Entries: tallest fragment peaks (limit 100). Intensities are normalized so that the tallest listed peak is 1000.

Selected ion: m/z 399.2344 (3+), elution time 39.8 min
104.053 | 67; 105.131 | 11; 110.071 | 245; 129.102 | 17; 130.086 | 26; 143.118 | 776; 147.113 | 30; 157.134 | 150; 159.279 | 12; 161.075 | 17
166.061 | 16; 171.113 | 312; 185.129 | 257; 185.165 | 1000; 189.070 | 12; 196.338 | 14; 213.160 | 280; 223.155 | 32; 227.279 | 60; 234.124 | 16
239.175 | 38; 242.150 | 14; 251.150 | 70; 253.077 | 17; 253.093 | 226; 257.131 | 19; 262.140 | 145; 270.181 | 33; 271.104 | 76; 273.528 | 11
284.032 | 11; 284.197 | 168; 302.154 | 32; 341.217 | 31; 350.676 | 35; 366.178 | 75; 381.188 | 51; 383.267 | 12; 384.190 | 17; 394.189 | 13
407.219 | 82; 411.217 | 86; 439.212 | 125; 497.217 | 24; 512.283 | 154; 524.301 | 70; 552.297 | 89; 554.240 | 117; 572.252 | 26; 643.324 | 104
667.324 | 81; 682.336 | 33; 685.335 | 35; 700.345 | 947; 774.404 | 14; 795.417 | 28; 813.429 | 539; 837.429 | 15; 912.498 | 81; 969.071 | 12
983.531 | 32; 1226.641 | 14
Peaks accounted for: [(185.165, "a2"), (700.345, "y6"), (143.118, "internal-AV-CO"), (813.429, "y7"), (171.113, "internal-AV"), (213.160, "b2"), (185.129, "internal-LA"), (110.071, "immonium H"), (253.093, "internal-HD"), (284.197, "b3"), (512.283, "y4"), (157.134, "internal-LA-CO"), (262.140, "y2"), (439.212, "internal-GMLH"), (643.324, "y5"), (407.219, "y7^2+"), (912.498, "y8"), (366.178, "internal-LHD"), (251.150, "internal-LH"), (104.053, "immonium M"), (381.188, "y3-H2O"), (350.676, "y6^2+"), (682.336, "y6-H2O"), (270.181, "internal-VIG"), (223.155, "internal-LH-CO"), (983.531, "y9"), (302.154, "internal-IGM"), (341.217, "internal-AVIG"), (147.113, "y1"), (795.417, "y7-H2O"), (130.086, "y1-NH3"), (497.217, "internal-MLHD"), (161.075, "internal-GM-CO"), (129.102, "y1-H2O"), (383.267, "b4"), (189.070, "internal-GM")]
Sequences that fit:
* VLAVIGMLHDK | 99%
Formula: C54H94N14O14S
Calculated mass: 1194.6795 Da
Cleavages seen: 8 of 10
Measured neutral mass: 1194.681 Da

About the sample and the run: Proteolysis was carried out with trypsin. For these spectra the fragmentation method was HCD.